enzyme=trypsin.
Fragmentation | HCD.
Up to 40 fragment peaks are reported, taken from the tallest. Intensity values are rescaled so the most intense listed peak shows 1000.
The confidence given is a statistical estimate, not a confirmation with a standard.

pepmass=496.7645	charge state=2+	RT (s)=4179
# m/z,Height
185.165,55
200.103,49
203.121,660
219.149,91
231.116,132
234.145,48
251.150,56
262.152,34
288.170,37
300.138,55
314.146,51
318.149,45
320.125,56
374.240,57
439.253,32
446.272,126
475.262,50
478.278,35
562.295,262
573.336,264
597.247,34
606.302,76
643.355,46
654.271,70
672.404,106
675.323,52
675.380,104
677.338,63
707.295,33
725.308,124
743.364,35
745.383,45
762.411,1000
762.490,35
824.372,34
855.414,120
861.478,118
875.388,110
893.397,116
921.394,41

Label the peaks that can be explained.
a2 203.121, b2 231.116, y2 262.152, b3-H2O 300.138, b3 318.149, y4 475.262, y5 562.295, y6 675.380, y7-NH3 745.383, y7 762.411, y8 861.478

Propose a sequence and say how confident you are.
MVSISNVSR
P(correct): 0.99
Likely co-fragmented peptide: GDFVAQNIK (2+, m/z 496.26): b3 320.125, y3 374.240, y5 573.336, y6 672.404